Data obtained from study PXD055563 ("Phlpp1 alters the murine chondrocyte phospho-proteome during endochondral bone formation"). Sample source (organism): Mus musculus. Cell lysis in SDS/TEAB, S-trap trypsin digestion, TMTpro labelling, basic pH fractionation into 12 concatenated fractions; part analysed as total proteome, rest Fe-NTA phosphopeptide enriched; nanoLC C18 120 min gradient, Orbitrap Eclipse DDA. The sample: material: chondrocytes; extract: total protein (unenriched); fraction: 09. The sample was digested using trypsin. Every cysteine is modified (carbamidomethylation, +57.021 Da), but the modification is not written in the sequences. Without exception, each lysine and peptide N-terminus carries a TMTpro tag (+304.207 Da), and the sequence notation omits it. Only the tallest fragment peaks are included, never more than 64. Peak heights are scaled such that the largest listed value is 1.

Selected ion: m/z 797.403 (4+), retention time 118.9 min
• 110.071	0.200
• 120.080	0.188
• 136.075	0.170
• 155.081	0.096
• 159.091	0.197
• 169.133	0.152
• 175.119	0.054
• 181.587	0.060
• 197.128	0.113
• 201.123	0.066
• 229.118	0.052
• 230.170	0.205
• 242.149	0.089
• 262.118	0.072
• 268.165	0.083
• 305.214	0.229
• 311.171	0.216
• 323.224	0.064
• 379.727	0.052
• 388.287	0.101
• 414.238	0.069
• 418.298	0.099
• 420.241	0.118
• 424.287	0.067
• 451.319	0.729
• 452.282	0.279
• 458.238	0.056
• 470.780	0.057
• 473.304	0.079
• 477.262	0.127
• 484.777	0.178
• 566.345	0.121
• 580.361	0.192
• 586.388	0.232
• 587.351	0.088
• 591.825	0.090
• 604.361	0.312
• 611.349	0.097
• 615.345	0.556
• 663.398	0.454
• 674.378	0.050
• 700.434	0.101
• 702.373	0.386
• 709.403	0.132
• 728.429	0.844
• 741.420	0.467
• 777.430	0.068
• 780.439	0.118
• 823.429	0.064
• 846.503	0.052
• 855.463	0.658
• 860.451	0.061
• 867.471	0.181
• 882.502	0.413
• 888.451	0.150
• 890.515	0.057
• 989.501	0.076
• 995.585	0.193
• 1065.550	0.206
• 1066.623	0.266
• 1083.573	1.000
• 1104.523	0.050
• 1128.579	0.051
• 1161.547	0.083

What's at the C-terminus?
It is lysine (K).

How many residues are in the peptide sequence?
The peptide has 23 residues.

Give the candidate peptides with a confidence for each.
* DGPQWTDGVTVLQYVDGDLCPDK - 0.99

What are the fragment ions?
451.319 y1; 566.345 y2; 663.398 y3; 823.429 y4; 420.241 b1; 477.262 b2; 702.373 b4; 888.451 b5; 989.501 b6; 1104.523 b7; 1161.547 b8; 674.378 a4; 860.451 a5; 136.075 Y immonium; 159.091 W immonium; 305.214 cleaved tag

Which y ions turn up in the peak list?
y1, y2, y3 and y4.

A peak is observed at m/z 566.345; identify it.
The ion observed at m/z 566.345 is y2. It represents the last 2 residues (DK), charge 1+.

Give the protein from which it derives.
Cation-independent mannose-6-phosphate receptor (Igf2r, Q07113), residues 1435 to 1457.

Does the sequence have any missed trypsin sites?
Zero missed sites.